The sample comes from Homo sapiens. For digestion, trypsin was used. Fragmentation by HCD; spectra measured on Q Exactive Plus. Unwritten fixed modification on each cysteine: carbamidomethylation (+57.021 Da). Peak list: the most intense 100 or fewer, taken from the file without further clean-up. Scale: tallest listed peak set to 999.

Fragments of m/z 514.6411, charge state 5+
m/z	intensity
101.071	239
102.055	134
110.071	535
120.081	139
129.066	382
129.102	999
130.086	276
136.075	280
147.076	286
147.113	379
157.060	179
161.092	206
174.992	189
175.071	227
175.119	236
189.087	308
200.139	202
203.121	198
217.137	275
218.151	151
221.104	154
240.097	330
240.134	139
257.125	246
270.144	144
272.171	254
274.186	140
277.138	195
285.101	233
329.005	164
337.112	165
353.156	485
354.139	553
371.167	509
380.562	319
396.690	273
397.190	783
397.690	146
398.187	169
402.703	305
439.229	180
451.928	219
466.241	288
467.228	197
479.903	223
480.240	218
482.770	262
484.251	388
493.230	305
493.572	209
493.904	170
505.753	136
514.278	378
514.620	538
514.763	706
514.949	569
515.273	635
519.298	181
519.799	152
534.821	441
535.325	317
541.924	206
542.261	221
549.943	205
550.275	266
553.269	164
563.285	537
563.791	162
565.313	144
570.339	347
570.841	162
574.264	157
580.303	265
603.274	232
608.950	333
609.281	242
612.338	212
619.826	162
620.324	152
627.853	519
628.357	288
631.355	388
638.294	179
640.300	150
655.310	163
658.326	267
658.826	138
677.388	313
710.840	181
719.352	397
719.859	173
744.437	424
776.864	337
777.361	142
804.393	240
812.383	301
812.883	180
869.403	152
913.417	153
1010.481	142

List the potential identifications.
QQNLSSSSNADQRPHDSHSFQAK
Estimated probability: 0.99

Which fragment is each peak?
y1-H2O 129.102
b3-NH3 354.139
y5-NH3 563.285
H immonium 110.071
b3 371.167
b3-H2O 353.156
y12(2+) 719.352
b4 484.251
y1 147.113
y13(2+) 776.864
y16(3+) 608.950
b2-NH3 240.097
y7(2+) 402.703
y14(2+) 812.383
b4-H2O 466.241
y1-NH3 130.086
y5 580.303
b2 257.125
y16(3+) isotope 609.281
y7 804.393
a1 101.071
y12(3+) 479.903
y14(3+) isotope 542.261
y12(3+) isotope 480.240
y14(3+) 541.924
y2-H2O 200.139
b4-NH3 467.228
y12-NH3(2+) 710.840
y14(2+) isotope 812.883
y12(2+) isotope 719.859
b5-H2O 553.269
y15(2+) 869.403
y2 218.151
b6-H2O 640.300
y13(2+) isotope 777.361
F immonium 120.081

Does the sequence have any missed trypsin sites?
Missed sites: 0.

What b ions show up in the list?
b2, b3 and b4.

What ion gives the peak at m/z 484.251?
The ion b4 accounts for m/z 484.251: the first 4 residues (QQNL), charge 1+.